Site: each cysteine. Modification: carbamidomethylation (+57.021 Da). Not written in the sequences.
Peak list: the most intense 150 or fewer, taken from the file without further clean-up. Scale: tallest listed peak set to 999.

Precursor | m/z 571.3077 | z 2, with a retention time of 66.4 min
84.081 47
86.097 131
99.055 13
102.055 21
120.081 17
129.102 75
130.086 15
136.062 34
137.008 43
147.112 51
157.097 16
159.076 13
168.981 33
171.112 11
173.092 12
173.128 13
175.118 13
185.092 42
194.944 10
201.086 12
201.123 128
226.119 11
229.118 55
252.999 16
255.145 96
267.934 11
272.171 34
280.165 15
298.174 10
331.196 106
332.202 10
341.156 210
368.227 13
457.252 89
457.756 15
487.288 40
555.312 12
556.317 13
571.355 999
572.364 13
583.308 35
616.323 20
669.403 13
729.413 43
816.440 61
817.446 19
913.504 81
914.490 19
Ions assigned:
y(1)	147.112
y(3)	331.196
y(5)	487.288
y(6)	616.323
y(7)	729.413
y(8)	816.440
y(9)	913.504
y(9)(2+)	457.252
b(2)	229.118
y(1)-H2O	129.102
y(1)-NH3	130.086
a(2)	201.123
a(3)	298.174
int. GV	157.097
int. PS	185.092
int. PSLEGV	583.308
imm K-NH3	84.081
imm L/I	86.097
imm E	102.055
y(3) isotope	332.202
y(9)(2+) isotope	457.756
y(8) isotope	817.446
Suggested sequence: VEPSLEGVPSK
Assignment confidence: very strong, 99%
Modifications: none
Chemical formula: C50H84N12O18
Precursor mass error: -1.6 ppm
Cleavages seen: 7 of 10

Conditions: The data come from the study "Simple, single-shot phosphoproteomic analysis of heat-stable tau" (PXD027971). The study's record names Macaca mulatta and Rattus norvegicus. The sample: material: dorsolateral prefrontal cortex; time: 7 years of age; age group: young; extract: heat-stable fraction, total lysate (unenriched). Cleavage enzyme: trypsin. The peptides were measured on Q Exactive.